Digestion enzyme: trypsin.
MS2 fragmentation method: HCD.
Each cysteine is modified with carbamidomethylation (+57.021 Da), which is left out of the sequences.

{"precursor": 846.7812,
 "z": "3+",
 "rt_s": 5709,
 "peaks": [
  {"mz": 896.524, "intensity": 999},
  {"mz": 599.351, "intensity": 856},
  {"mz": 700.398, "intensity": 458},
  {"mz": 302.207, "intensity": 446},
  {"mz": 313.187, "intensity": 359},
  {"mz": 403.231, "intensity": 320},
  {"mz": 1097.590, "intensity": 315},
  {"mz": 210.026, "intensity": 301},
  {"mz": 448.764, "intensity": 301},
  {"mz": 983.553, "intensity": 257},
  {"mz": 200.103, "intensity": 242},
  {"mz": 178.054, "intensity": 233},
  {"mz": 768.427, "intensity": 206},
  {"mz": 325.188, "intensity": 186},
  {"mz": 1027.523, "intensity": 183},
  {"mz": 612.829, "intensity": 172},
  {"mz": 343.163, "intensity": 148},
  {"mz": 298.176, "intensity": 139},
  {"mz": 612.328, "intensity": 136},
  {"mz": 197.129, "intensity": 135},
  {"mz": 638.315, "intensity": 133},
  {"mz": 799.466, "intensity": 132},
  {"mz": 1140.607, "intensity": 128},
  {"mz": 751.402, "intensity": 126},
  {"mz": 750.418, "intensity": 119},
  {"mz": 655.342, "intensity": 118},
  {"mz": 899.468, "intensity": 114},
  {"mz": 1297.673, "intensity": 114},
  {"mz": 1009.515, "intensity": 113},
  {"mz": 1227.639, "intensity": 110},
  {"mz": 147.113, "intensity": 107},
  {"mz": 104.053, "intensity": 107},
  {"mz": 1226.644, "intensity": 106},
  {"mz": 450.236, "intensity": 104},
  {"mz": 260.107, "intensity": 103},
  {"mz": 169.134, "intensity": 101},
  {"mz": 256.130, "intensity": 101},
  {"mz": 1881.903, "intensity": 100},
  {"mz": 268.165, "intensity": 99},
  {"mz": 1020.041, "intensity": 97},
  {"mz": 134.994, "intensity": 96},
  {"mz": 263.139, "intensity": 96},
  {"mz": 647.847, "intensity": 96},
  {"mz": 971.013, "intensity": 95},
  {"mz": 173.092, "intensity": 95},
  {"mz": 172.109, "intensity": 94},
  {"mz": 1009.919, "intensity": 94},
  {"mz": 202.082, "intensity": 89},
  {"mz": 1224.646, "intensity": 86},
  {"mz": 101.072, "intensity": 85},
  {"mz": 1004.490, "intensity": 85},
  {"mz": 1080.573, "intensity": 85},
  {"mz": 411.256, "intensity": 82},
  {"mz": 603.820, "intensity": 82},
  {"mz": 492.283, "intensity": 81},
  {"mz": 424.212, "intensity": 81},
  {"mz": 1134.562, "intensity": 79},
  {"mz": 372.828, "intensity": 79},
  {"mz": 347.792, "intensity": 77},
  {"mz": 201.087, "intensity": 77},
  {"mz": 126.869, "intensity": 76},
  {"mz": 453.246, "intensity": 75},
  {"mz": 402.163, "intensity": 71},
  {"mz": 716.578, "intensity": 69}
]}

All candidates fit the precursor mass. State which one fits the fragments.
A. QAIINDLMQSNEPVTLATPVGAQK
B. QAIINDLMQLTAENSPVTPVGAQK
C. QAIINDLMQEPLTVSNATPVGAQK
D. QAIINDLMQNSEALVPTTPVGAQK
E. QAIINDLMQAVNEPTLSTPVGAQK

(B)
Series b and y, matched ions: 10 for A, 19 for B, 10 for C, 10 for D and 11 for E.

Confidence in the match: 99%
Explained peaks: 101.072 a1 | 104.053 Imm-M | 147.113 y1 | 169.134 int PV-CO | 172.109 a2 | 173.092 int TA | 197.129 int PV | 200.103 b2 | 201.087 int AE | 202.082 int NS | 260.107 int MQ | 298.176 int PVT | 313.187 b3 | 325.188 int PVGA | 343.163 int IND | 402.163 int AENS | 403.231 y4 | 448.764 y9++ | 453.246 int PVGAQ | 492.283 y10++ | 599.351 y6 | 638.315 b6-NH3 | 655.342 b6 | 700.398 y7 | 750.418 b7-H2O | 751.402 b7-NH3 | 768.427 b7 | 799.466 y8 | 896.524 y9 | 899.468 b8 | 983.553 y10 | 1009.515 b9-H2O | 1027.523 b9 | 1080.573 y11-NH3 | 1097.590 y11 | 1140.607 b10 | 1224.646 b11-NH3 | 1226.644 y12 | 1227.639 y12 isotope | 1297.673 y13